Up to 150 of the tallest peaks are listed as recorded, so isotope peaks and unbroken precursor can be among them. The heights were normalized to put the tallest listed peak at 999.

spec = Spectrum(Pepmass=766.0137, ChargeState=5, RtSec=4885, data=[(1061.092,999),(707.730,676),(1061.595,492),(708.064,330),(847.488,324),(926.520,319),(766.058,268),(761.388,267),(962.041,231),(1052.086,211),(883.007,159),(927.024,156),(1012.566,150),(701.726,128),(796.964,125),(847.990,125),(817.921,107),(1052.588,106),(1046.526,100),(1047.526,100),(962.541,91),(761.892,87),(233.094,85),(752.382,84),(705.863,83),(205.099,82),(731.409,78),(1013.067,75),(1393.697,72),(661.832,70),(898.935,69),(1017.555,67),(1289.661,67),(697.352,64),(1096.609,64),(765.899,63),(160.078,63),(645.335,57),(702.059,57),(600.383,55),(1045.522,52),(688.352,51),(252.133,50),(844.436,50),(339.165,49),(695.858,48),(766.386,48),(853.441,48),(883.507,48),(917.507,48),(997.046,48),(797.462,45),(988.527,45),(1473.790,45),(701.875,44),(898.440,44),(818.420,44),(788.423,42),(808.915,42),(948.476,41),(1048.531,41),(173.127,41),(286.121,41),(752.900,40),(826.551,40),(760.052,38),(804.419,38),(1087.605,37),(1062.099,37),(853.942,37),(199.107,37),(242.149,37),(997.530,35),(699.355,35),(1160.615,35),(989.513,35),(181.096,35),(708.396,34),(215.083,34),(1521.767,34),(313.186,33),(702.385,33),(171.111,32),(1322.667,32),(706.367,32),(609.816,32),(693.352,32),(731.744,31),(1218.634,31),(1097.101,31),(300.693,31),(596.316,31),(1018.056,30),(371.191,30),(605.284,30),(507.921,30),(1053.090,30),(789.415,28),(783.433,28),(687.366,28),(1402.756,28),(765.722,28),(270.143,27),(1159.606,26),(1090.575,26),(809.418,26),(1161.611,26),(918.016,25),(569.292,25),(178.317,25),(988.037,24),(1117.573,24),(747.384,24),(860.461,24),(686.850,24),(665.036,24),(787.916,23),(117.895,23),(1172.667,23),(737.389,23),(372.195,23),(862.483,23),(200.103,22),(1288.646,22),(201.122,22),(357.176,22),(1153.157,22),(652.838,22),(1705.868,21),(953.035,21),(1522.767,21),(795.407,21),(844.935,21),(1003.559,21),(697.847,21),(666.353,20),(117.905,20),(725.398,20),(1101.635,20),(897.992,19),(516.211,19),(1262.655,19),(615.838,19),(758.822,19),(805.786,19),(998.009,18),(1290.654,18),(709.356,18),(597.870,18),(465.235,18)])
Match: MTATEALAHPWLAQLAPTASATAQAQRPDLLPSLRK (highly likely)
Modified residues: none
Precursor error: -1.0 ppm
Backbone bonds with an ion: 16 of 35
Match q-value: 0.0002
Residues whose order the peaks leave open: M1-T2, A3-W11, A23-Q26, R27-D29, P32-K36
Identified fragments: 1061.092 y20 2+, 707.730 y20 3+, 1061.595 y20 2+ isotope, 708.064 y20 3+ isotope, 847.488 y15 2+, 926.520 y17 2+, 761.388 b14 2+, 962.041 y18 2+, 1052.086 y20-H2O 2+, 883.007 y16 2+, 927.024 y17 2+ isotope, 1012.566 y19 2+, 796.964 y14 2+, 847.990 y15 2+ isotope, 817.921 b15 2+, 1052.588 y20-H2O 2+ isotope, 962.541 y18 2+ isotope, 761.892 b14 2+ isotope, 233.094 b2, 752.382 b14-H2O 2+, 205.099 a2, 731.409 y21 3+, 1013.067 y19 2+ isotope, 1393.697 b13, 661.832 b12 2+, 697.352 b13 2+, 1096.609 y21 2+, 600.383 y5, 688.352 b13-H2O 2+, 252.133 int. APT-H2O, 844.436 b16-H2O 2+, 853.441 b16 2+, 883.507 y16 2+ isotope, 797.462 y14 2+ isotope, 818.420 b15 2+ isotope, 808.915 b15-H2O 2+, 173.127 int. SL-CO, 286.121 b3-H2O, 826.551 y7, 1087.605 y21-H2O 2+, 1062.099 y20 2+ 2nd isotope, 853.942 b16 2+ isotope, 199.107 int. PT, 242.149 int. QL, 181.096 int. PT-H2O, 708.396 y20 3+ 2nd isotope, 215.083 b2-H2O, 1521.767 b14, 313.186 int. LAQ, 171.111 int. PT-CO, 1322.667 b12, 731.744 y21 3+ isotope, 1097.101 y21 2+ isotope, 300.693 y5 2+, 596.316 int. PWLAQ, 605.284 b11 2+, 1053.090 y20-H2O 2+ 2nd isotope, 270.143 int. APT, 809.418 b15-H2O 2+ isotope, 1117.573 b22 2+, 200.103 int. AQ, 201.122 int. SL, 357.176 int. PTAS, 1153.157 y22 2+, 1705.868 b16, 953.035 y18-H2O 2+, 1522.767 b14 isotope, 844.935 b16-H2O 2+ isotope, 1003.559 y19-H2O 2+, 697.847 b13 2+ isotope, 516.211 b5-H2O, 597.870 y10 2+

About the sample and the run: The study's record names Yarrowia lipolytica and Rhodotorula toruloides. The sample: strain: IFO0880; material: cells; method: label-free data-dependent acquisition, Orbitrap Fusion Lumos. Proteins were digested with trypsin. The fragments were produced by HCD.